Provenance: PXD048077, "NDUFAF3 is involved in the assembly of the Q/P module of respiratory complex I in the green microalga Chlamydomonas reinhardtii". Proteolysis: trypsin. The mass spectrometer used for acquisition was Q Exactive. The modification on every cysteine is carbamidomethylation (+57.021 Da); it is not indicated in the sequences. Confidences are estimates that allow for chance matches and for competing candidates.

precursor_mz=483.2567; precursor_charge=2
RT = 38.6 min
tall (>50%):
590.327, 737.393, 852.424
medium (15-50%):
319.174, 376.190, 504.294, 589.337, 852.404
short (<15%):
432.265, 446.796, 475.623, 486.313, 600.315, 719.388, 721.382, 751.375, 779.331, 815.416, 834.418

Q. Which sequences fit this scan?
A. IDFSAISGR
Reliability: almost certain

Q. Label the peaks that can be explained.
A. 319.174 -> y3, 376.190 -> b3, 432.265 -> y4, 590.327 -> y6, 719.388 -> y7-H2O, 737.393 -> y7, 834.418 -> y8-H2O, 852.424 -> y8

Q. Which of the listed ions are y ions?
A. y3, y4, y6, y7 and y8.